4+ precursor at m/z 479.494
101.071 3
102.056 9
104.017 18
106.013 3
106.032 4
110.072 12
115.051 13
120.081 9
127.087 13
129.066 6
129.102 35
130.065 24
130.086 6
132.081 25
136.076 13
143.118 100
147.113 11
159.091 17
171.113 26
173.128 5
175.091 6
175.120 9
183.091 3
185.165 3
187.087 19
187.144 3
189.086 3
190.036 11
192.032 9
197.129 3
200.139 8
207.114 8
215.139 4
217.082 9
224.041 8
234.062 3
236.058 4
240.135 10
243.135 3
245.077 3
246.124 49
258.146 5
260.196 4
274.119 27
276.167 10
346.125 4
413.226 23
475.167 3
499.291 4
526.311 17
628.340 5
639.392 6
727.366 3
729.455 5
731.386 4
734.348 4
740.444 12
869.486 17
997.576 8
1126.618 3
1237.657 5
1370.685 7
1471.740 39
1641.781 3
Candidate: AVSWTDEEKETLLHTR
Probability correct: 99%
Molecular formula: C83H131N23O29
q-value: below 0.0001
Taxon: Bacillus subtilis
Precursor neutral mass: 1913.947 Da
Residues the ladder does not order: A1-V2
Assigned peaks:
101.071 3 ?
102.056 9 immonium E
104.017 18 ?
106.013 3 ?
106.032 4 ?
110.072 12 immonium H
115.051 13 ?
120.081 9 ?
127.087 13 ?
129.066 6 ?
129.102 35 ?
130.065 24 ?
130.086 6 ?
132.081 25 ?
136.076 13 ?
143.118 100 a2
147.113 11 ?
159.091 17 immonium W
171.113 26 b2
173.128 5 ?
175.091 6 ?
175.120 9 y1
183.091 3 ?
185.165 3 ?
187.087 19 ?
187.144 3 int TL-CO
189.086 3 int TD-CO
190.036 11 ?
192.032 9 ?
197.129 3 int TL-H2O
200.139 8 ?
207.114 8 y3++
215.139 4 int TL
217.082 9 int TD
224.041 8 ?
234.062 3 ?
236.058 4 ?
240.135 10 b3-H2O
243.135 3 ?
245.077 3 int DE
246.124 49 int SW-CO
258.146 5 b3
260.196 4 ?
274.119 27 int SW
276.167 10 y2
346.125 4 int TDE
413.226 23 y3
475.167 3 int TDEE
499.291 4 y8++
526.311 17 y4
628.340 5 y10++
639.392 6 y5
727.366 3 y12-H2O++
729.455 5 ?
731.386 4 ?
734.348 4 ?
740.444 12 y6
869.486 17 y7
997.576 8 y8
1126.618 3 y9
1237.657 5 y10-H2O
1370.685 7 y11
1471.740 39 y12
1641.781 3 ?

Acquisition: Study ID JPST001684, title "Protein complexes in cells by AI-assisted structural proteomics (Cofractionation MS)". Organism: Bacillus subtilis subsp. subtilis str. 168. The digesting enzyme was trypsin. These spectra were measured on Q Exactive.